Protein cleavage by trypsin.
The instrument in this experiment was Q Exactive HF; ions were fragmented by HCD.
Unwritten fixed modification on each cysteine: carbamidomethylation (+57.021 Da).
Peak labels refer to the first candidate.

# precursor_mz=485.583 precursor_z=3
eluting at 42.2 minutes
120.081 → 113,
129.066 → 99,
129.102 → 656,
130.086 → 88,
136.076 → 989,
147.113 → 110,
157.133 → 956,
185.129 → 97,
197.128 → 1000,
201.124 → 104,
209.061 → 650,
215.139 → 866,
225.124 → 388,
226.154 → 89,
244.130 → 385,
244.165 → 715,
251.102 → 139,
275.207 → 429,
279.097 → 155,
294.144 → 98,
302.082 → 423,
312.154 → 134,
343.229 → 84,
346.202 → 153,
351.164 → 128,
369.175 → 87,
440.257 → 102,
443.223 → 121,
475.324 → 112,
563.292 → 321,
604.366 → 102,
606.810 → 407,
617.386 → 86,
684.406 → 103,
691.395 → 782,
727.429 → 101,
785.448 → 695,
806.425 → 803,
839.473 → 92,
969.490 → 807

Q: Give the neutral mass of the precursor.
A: Neutral mass: 1453.727 Da; formula: (m/z − 1.00728) × 3.

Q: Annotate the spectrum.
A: 129.102 y(1)-H2O | 130.086 y(1)-NH3 | 136.076 immonium Y | 147.113 y(1) | 201.124 internal LS | 215.139 a(2) | 225.124 b(2)-H2O | 244.130 internal SGV | 251.102 internal YD-CO | 275.207 y(2) | 279.097 internal YD | 312.154 b(3)-H2O | 346.202 y(6)++ | 369.175 b(4)-H2O | 475.324 y(4) | 563.292 y(10)++ | 604.366 y(5) | 606.810 y(11)++ | 691.395 y(6) | 806.425 y(7) | 969.490 y(8)

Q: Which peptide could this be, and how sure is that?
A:
  ELSGVYDSETVKK - secure

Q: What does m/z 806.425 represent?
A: The annotation at m/z 806.425 is y(7), which stands for the last 7 residues (DSETVKK), charge 1+.

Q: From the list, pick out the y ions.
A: y1, y2, y4, y5, y6, y7, y8, y10 and y11.

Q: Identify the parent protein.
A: ASCH protein (BSQ49_04185, A0A3Q8CYC8, Liquorilactobacillus hordei), residues 81 to 93.